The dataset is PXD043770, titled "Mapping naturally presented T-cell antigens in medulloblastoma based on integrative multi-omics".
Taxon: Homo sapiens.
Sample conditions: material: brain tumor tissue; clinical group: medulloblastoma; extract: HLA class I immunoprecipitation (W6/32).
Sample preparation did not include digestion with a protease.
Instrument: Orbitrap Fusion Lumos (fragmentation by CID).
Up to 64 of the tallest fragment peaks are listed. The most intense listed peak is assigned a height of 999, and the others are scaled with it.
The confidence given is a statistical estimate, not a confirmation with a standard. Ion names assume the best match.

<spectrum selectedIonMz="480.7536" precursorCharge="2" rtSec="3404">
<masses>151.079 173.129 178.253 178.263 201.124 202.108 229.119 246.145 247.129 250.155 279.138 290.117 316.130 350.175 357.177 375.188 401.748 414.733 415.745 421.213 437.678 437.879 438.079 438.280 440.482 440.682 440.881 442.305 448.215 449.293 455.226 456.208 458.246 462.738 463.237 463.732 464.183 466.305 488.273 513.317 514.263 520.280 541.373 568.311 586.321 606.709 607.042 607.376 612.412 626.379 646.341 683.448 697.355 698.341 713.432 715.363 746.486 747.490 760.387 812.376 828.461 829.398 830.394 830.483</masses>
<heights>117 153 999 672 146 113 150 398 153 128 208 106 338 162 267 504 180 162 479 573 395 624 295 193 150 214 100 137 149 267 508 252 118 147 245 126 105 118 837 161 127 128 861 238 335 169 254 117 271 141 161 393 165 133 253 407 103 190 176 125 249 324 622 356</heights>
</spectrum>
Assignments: 246.145 [y2]; 375.188 [y3]; 488.273 [y4]; 646.341 [y6]; 760.387 [y7]; 201.124 [b2]; 586.321 [b6]; 715.363 [b7]; 229.119 [y2-NH3]; 357.177 [y3-H2O]; 455.226 [b5-H2O]; 456.208 [b5-NH3]; 568.311 [b6-H2O]; 697.355 [b7-H2O]; 698.341 [b7-NH3]; 812.376 [b8-NH3]; 173.129 [a2]
Call: SLNGTIENL
ID confidence: 0.98
Also possible: n/a
Modified residues: none; Calculated monoisotopic mass: 959.4924 Da; Error: +0.3 ppm; Matched intensity: 28%; Cleavages seen: 5 of 8; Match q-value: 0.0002; Protein: Uveal autoantigen with coiled-coil domains and ankyrin repeats (UACA, Q9BZF9); Residues: 1123-1131; Measured neutral mass: 959.493 Da
Probably mixed in: KLSLVAAM[Oxidation]L [z=2] - 279.138 [y2]; 350.175 [y3]; 421.213 [y4]; 442.305 [b4]; 520.280 [y5]; 541.373 [b5]; 612.412 [b6]; 683.448 [b7]; 830.483 [b8]